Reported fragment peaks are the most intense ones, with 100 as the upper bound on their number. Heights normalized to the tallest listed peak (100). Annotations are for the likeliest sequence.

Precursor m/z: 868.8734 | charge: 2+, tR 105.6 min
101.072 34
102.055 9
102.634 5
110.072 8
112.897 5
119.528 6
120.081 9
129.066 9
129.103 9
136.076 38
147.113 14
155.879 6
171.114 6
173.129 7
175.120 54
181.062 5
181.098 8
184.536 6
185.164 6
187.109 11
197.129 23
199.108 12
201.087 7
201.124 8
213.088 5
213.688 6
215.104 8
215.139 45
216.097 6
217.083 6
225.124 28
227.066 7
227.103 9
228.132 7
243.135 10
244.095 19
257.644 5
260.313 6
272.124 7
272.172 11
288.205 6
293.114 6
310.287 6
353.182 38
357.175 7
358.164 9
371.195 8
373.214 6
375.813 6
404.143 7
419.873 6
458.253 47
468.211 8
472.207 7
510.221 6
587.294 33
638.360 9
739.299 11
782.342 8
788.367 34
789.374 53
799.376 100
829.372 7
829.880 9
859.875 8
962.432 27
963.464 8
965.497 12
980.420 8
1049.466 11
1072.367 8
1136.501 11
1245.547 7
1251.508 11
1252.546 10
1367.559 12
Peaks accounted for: 101.072 [Imm-Q]; 102.055 [a1]; 136.076 [Imm-Y]; 175.120 [y1]; 199.108 [internal EP-CO]; 213.088 [internal PD]; 215.139 [a2]; 216.097 [internal QD-CO]; 225.124 [b2-H2O]; 227.103 [internal EP]; 243.135 [b2]; 244.095 [internal QD]; 353.182 [b3-H2O]; 357.175 [internal LQD]; 371.195 [b3]; 458.253 [y3]; 468.211 [b4-H2O]; 472.207 [internal LQDN(+0.98)]; 587.294 [y4]; 739.299 [y12-NH3++]; 782.342 [y6-NH3]; 799.376 [y6]; 859.875 [prec-H2O++]; 962.432 [y7]; 1049.466 [y8]; 1136.501 [y9]
Putative peptide: ELQDN(+0.98)SSYPDEPWR (prob. 85%)
Modified residues: deamidation on N5; Monoisotopic mass: 1735.7326 Da; Precursor mass error: -0.2 ppm; Protein's organism: Homo sapiens; Precursor neutral mass: 1735.732 Da

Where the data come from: The material is from Homo sapiens. Proteins analysed by LC-MS/MS on a Q Exactive. Sample details: method: Q Exactive, LC-MS/MS. For digestion, trypsin was used. Fragmentation was done with HCD.